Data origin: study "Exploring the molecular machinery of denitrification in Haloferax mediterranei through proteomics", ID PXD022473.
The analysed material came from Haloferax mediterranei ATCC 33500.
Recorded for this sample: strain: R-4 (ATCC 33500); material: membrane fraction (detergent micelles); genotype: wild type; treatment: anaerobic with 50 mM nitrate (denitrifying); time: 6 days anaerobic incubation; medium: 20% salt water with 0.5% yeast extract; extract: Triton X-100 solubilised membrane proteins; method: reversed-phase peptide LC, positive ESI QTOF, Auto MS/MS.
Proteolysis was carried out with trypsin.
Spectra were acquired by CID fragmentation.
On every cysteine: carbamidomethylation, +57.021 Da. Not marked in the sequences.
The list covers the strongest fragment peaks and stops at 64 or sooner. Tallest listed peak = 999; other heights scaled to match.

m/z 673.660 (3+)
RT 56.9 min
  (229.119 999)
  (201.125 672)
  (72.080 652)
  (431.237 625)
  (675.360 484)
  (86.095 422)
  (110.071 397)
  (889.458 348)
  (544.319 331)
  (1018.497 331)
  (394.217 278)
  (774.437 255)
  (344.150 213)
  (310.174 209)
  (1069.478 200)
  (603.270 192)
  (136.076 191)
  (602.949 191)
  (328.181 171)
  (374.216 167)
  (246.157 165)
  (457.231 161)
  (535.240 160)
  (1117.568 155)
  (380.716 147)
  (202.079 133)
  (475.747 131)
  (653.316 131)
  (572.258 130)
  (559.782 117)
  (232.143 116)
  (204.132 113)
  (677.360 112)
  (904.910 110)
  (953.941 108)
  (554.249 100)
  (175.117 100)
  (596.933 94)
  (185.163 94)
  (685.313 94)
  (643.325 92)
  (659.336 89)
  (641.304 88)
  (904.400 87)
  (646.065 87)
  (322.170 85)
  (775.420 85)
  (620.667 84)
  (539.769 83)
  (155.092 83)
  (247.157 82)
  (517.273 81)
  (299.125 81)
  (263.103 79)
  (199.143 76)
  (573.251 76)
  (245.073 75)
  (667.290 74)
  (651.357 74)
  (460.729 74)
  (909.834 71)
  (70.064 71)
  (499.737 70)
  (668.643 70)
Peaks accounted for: 175.117: y1 +R | 1069.478: y9 | 535.240: y9^2+ | 685.313: y11^2+ +HY | 394.217: b7^2+ | 475.747: b8^2+ +Y | 185.163: a2 | 70.064: imm. P | 72.080: imm. V | 86.095: imm. L/I | 110.071: imm. H | 136.076: imm. Y
Candidate sequences:
* VLHSNVHYPSDYGFMPR - probable, 90%
Modifications: none; Matched intensity: 24%; Bond coverage: 4 of 16; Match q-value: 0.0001; From protein: Inorganic pyrophosphatase (ppa, I3R2F0); Protein positions: 46-62; Species: Haloferax mediterranei; Order taken from the database: V1-V6, P9-P16